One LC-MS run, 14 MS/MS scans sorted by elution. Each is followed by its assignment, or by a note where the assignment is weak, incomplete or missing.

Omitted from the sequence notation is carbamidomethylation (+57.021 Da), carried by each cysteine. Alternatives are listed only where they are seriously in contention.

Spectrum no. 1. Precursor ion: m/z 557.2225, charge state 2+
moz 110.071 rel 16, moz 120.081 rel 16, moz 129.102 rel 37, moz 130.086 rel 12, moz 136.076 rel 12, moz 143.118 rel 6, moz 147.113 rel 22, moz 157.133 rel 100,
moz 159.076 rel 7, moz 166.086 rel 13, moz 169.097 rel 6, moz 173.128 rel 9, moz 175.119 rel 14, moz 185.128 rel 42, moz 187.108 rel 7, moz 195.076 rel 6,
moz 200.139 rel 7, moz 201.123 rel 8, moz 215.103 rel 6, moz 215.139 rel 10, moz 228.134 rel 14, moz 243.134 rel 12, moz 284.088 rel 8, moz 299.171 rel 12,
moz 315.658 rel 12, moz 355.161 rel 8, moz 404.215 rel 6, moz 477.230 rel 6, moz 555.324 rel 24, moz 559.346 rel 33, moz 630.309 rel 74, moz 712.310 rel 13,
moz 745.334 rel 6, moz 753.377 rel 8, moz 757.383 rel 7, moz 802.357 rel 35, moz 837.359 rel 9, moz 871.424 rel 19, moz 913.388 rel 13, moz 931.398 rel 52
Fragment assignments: 147.113 y1 +K, 129.102 y1-H2O, 130.086 y1-NH3
First choice: EMCNM[Oxidation]DAVK [0.30]; else EM[Oxidation]CNMDAVK [0.30]
Localization is not certain.

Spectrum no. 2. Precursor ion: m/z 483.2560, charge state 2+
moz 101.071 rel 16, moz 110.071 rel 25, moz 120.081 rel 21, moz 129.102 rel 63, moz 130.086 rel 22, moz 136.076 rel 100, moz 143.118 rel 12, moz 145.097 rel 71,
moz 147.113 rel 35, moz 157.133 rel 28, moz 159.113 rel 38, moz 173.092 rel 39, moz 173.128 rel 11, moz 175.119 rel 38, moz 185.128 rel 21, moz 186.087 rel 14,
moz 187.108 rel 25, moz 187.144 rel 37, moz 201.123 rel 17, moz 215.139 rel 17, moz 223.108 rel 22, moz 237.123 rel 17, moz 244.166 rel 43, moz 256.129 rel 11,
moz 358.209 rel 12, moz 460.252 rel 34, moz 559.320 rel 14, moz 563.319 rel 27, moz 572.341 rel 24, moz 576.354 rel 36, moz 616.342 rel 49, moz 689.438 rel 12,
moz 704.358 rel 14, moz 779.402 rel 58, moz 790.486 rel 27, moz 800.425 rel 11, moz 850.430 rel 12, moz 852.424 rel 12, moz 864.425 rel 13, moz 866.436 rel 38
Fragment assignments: 175.119 y1 +R, 460.252 y4 +GVE, 559.320 y5 +V, 616.342 y6 +G, 779.402 y7 +Y, 866.436 y8 +S, 187.108 b2 +VS, 159.113 a2, 136.076 Imm-Y
First choice: VSYGVGVER [0.99]
Elemental formula: C42H68N12O14
Error: -0.4 ppm
Bond coverage: 6 of 8

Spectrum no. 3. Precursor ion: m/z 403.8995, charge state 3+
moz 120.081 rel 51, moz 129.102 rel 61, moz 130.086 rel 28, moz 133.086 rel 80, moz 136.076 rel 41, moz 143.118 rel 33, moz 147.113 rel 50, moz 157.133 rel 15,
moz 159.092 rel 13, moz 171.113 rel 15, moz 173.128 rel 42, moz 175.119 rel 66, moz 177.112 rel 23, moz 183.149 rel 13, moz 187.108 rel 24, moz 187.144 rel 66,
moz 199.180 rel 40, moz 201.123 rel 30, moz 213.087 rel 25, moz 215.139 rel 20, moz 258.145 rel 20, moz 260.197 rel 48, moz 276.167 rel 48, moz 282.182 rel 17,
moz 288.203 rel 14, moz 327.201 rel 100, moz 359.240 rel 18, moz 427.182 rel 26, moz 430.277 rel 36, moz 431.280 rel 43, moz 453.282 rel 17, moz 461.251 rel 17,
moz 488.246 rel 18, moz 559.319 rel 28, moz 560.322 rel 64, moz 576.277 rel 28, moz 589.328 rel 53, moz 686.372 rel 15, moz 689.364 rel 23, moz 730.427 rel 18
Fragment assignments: 147.113 y1 +K, 260.197 y2 +L, 686.372 y6, 453.282 b4, 129.102 y1-H2O, 130.086 y1-NH3
First choice: NKPLAPDVDLK [0.99]
Elemental formula: C54H92N14O17
Error: +0.2 ppm
Bond coverage: 4 of 10

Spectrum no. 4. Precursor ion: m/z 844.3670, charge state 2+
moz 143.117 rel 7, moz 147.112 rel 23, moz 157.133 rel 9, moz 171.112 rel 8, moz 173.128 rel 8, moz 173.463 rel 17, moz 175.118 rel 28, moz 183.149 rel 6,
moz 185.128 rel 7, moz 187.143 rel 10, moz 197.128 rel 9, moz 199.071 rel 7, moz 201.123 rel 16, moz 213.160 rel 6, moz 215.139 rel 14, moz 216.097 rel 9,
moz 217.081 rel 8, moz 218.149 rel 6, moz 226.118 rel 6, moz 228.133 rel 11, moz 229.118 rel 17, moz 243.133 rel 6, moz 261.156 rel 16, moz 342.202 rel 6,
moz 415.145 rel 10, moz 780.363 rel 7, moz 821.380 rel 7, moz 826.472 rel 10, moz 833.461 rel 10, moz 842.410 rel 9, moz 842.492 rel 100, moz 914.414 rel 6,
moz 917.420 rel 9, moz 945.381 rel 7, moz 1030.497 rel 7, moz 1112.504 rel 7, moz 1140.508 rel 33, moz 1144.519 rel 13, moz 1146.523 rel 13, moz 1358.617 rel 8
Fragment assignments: 147.112 y1 +K, 261.156 y2 +N, 821.380 y7, 1112.504 y9 +YQ, 229.118 b2 +LD, 201.123 a2
First choice: LDMSEYQDQM[Oxidation]AVNK [0.90]
Elemental formula: C69H110N18O27S2
Error: -2.1 ppm
Bond coverage: 5 of 13

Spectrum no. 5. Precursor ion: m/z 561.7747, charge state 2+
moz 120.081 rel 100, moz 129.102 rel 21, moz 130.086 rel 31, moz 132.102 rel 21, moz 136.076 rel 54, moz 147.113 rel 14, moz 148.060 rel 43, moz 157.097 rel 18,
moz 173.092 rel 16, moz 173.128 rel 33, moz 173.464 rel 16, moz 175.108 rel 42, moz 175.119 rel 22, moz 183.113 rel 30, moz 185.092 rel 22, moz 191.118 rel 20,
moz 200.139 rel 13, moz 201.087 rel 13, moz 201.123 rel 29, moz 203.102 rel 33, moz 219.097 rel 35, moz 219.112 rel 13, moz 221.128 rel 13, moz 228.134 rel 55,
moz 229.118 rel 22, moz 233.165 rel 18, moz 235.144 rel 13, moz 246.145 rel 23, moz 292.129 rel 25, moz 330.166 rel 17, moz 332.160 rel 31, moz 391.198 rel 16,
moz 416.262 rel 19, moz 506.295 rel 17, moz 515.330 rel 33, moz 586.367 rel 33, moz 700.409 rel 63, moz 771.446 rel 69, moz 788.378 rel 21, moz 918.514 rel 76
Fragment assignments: 132.102 y1 +L, 246.145 y2 +N, 228.134 b3 +GAV, 391.198 b4 +Y, 229.118 y2-NH3, 330.166 y3-NH3, 200.139 a3, 136.076 Imm-Y
First choice: GAVYQGEATNL [0.90]
Elemental formula: C48H75N13O18
Error: -0.4 ppm
Bond coverage: 4 of 10

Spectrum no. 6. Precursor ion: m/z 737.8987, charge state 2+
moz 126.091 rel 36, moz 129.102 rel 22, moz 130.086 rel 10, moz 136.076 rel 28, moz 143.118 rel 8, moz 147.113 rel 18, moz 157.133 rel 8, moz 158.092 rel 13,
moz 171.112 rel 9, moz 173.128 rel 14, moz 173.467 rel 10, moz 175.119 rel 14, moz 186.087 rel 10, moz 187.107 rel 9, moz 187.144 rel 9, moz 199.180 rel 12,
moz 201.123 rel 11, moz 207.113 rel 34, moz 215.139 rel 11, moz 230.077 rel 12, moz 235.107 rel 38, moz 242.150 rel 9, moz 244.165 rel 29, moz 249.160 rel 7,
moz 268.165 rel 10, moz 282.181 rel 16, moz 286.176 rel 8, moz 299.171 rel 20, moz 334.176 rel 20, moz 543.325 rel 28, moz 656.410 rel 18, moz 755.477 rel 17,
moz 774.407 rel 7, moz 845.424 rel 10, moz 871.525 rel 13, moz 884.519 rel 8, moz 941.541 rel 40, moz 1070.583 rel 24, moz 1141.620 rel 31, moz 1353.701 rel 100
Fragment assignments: 175.119 y1 +R, 543.325 y5, 656.410 y6 +L, 755.477 y7 +V, 884.519 y8 +E, 941.541 y9 +G, 1070.583 y10 +E, 1141.620 y11 +A, 235.107 b2 +AY, 334.176 b3 +V, 158.092 y1-NH3, 207.113 a2, 143.118 VA-CO internal, 171.112 VA internal, 268.165 PVA internal, 136.076 Imm-Y
First choice: AYVAEGEVLPVATR [0.99]
Elemental formula: C66H107N17O21
Error: +0.1 ppm
Bond coverage: 9 of 13

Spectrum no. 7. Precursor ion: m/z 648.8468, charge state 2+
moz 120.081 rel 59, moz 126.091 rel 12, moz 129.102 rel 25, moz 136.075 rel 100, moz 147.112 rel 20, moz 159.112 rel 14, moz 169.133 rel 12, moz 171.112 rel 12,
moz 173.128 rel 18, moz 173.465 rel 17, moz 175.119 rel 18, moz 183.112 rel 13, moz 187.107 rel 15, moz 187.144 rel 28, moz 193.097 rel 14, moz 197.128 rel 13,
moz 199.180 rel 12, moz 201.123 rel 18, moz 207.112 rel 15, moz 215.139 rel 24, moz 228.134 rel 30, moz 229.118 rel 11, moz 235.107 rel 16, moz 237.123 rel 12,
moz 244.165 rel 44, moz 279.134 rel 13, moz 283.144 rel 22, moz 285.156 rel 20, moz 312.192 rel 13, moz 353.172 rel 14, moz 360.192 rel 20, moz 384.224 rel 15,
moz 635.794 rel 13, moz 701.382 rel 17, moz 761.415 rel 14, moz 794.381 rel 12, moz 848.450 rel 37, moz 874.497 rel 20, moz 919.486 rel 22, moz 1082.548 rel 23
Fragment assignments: 147.112 y1 +K, 244.165 y2 +P, 701.382 y7, 848.450 y8 +F, 919.486 y9 +A, 1082.548 y10 +Y, 215.139 b2 +LT, 129.102 y1-H2O, 197.128 b2-H2O, 360.192 b3-H2O, 187.144 a2, 173.128 TV-CO internal, 183.112 TV-H2O internal, 201.123 TV internal, 207.112 YA-CO internal, 235.107 YA internal, 120.081 Imm-F, 136.075 Imm-Y
First choice: LTYAFADATVPK [0.99]
Elemental formula: C61H93N13O18
Error: +2.2 ppm
Bond coverage: 6 of 11

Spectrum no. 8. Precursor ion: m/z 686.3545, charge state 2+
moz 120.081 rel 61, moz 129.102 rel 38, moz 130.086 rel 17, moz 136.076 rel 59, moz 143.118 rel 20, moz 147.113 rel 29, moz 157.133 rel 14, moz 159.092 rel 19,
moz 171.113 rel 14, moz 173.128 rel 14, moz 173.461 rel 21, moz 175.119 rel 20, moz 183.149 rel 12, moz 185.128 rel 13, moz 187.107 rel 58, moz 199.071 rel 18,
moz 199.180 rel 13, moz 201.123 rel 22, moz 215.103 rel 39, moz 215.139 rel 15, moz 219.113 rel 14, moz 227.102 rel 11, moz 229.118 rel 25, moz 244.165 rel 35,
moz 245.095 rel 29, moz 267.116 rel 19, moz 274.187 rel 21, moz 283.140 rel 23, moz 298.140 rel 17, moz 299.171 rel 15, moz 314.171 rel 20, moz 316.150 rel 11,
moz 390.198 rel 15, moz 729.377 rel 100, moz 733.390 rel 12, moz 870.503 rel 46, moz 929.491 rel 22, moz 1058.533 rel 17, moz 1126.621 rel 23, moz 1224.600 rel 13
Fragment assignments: 147.113 y1 +K, 390.198 y3 +NE, 729.377 y6 +PEL, 929.491 y8 +SI, 1058.533 y9 +E, 215.103 b2 +DV, 314.171 b3 +V, 129.102 y1-H2O, 130.086 y1-NH3, 187.107 a2, 298.140 VES-H2O internal, 316.150 VES internal
First choice: DVVESIPELNEK [0.99]
Elemental formula: C59H98N14O23
Error: +1.1 ppm
Bond coverage: 6 of 11

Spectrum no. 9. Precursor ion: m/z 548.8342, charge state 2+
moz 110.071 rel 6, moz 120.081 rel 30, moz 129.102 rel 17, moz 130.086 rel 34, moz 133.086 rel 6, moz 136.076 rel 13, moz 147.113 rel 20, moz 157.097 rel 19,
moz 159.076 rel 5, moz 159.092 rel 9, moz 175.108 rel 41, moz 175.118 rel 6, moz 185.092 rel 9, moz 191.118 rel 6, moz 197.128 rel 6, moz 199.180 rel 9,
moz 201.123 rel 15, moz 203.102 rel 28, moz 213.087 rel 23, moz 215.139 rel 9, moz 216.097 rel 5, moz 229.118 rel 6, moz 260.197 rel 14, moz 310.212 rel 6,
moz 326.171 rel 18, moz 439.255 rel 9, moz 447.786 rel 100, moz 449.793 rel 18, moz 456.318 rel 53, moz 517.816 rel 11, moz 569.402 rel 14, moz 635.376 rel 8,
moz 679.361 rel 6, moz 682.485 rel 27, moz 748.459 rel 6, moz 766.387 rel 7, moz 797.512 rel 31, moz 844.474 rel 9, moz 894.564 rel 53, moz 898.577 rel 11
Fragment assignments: 147.113 y1 +K, 260.197 y2 +L, 456.318 y4 +PV, 569.402 y5 +L, 682.485 y6 +L, 797.512 y7 +D, 894.564 y8 +P, 447.786 y8++, 203.102 b2 +TT, 129.102 y1-H2O, 130.086 y1-NH3, 185.092 b2-H2O, 175.108 a2, 197.128 PV internal, 201.123 DL-CO internal, 213.087 PD internal, 229.118 DL internal, 310.212 LPV internal, 326.171 PDL internal, 439.255 PDLL internal, 635.376 PDLLPV internal
First choice: TTPDLLPVLK [0.99]
Elemental formula: C51H89N11O15
Error: -0.1 ppm
Bond coverage: 7 of 9

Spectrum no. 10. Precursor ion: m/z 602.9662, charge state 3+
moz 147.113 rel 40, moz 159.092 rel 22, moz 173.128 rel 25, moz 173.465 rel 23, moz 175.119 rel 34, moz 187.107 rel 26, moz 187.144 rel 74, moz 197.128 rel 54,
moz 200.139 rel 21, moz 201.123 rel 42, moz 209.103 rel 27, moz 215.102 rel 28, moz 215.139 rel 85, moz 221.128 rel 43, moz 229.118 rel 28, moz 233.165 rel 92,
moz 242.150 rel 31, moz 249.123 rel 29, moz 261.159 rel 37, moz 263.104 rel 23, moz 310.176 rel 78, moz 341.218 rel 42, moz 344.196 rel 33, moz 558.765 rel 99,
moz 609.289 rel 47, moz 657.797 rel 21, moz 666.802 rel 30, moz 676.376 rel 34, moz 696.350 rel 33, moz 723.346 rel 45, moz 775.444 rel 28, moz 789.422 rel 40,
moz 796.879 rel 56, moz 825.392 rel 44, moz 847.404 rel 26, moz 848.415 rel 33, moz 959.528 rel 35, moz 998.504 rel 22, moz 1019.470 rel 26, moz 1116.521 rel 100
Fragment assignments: 175.119 y1 +R, 696.350 y6, 825.392 y7 +E, 1019.470 y9 +GH, 1116.521 y10 +P, 558.765 y10++, 609.289 y11++ +T, 666.802 y12++ +D, 723.346 y13++ +L, 796.879 y14++ +F, 847.404 y15++ +T, 215.139 b2 +IT, 657.797 y12-H2O++, 197.128 b2-H2O, 344.196 b3-H2O, 187.144 a2, 201.123 LD-CO internal, 221.128 TF-CO internal, 229.118 LD internal, 233.165 FL-CO internal, 249.123 TF internal, 261.159 FL internal
First choice: ITFLDTPGHEAFTAMR [0.75]; else LTFLDTPGHEAFTAMR [0.20]
The sequence fits with Ile and with Leu.

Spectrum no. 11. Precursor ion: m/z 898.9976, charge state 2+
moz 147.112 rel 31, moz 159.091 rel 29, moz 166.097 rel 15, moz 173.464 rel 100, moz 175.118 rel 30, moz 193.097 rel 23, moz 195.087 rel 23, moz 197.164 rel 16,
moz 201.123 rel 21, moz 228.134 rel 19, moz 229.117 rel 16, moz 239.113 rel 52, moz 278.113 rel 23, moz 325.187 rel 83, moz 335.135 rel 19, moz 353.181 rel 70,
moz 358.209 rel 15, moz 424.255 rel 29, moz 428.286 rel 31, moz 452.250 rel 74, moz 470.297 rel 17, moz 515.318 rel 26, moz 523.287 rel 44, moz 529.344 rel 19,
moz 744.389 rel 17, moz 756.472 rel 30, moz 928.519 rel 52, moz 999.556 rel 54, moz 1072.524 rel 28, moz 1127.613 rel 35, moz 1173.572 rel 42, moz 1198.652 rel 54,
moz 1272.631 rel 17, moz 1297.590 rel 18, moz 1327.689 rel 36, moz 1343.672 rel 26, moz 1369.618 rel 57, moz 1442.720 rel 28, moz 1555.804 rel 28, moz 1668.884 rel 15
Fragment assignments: 175.118 y1 +R, 529.344 y5, 756.472 y7 +NI, 928.519 y9 +GD, 999.556 y10 +A, 1127.613 y11 +Q, 1198.652 y12 +A, 1327.689 y13 +E, 1442.720 y14 +D, 1555.804 y15 +L, 1668.884 y16 +L, 470.297 b4
First choice: KLLDEAQAGDNIGALLR [0.99]
Elemental formula: C77H133N23O26
Error: +0.8 ppm
Bond coverage: 11 of 16

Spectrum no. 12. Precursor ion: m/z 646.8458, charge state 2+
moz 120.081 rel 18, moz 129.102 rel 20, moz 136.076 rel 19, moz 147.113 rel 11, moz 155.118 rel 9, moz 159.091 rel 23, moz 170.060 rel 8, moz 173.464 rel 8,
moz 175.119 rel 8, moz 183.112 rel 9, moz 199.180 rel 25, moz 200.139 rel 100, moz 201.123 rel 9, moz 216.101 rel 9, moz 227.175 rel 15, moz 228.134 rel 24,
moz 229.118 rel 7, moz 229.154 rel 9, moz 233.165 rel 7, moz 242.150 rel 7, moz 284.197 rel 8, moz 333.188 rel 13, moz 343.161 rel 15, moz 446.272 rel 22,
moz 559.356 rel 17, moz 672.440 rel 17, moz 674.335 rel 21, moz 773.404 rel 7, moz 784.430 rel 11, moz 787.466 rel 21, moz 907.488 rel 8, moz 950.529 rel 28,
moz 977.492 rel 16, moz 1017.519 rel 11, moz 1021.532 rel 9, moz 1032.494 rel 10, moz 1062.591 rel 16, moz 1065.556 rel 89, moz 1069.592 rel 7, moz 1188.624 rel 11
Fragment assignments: 175.119 y1 +R, 333.188 y3 +TG, 446.272 y4 +I, 559.356 y5 +I, 672.440 y6 +L, 787.466 y7 +D, 950.529 y8 +Y, 1065.556 y9 +D, 228.134 b2 +NI, 343.161 b3 +D, 200.139 a2, 199.180 LI-CO internal, 201.123 ID-CO internal, 227.175 LI internal, 229.118 ID internal, 136.076 Imm-Y
First choice: NIDYDLIITGR [0.99]
Elemental formula: C57H93N15O19
Error: -0.1 ppm
Bond coverage: 8 of 10

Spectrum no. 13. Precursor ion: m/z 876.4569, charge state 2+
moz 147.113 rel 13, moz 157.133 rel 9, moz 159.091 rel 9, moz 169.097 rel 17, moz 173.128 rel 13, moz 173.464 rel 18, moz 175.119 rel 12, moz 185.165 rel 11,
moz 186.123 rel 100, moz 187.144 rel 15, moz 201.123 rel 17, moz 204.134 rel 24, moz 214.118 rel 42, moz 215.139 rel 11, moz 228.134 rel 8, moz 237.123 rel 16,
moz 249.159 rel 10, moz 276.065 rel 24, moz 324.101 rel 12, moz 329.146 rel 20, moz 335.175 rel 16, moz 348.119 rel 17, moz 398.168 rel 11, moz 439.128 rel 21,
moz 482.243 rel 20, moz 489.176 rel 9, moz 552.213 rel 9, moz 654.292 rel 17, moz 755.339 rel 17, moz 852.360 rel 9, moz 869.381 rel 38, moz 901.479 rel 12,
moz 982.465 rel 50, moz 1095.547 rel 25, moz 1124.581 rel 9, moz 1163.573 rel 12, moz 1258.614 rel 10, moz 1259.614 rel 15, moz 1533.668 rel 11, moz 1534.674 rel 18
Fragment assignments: 175.119 y1 +R, 1124.581 y10, 201.123 b2 +TV, 173.128 a2
First choice: TVGEQLYNQFGVGLAR [0.60]

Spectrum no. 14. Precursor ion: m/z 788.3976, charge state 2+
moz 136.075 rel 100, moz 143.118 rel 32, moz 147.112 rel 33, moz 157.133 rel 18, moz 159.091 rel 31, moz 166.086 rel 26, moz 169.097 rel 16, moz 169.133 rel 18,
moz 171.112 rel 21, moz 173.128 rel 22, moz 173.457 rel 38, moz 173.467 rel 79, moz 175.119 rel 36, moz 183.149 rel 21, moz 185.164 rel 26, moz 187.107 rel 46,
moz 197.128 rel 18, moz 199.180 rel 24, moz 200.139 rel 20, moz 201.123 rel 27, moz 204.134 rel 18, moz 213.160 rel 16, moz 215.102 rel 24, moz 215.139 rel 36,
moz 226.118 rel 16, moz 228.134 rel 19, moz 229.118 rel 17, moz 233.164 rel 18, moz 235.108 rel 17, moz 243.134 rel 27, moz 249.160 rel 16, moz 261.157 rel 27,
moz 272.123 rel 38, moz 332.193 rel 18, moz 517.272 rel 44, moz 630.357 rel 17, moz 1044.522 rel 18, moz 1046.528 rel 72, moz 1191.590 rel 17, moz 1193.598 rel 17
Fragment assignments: 147.112 y1 +K, 204.134 y2 +G, 261.157 y3 +G, 332.193 y4 +A, 517.272 y6 +GQ, 630.357 y7 +I, 1044.522 y10 +NNW, 1191.590 y11 +F, 215.102 b2 +DV, 272.123 b3 +G, 187.107 a2, 159.091 Imm-W
First choice: DVGLFNNWIGQAGGK [0.99]
Elemental formula: C71H106N20O21
Error: -2.2 ppm
Bond coverage: 10 of 14

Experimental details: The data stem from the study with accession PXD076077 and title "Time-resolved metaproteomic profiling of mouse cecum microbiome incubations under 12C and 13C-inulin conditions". The protease here was trypsin. Instrument: Orbitrap Fusion; fragmentation: HCD.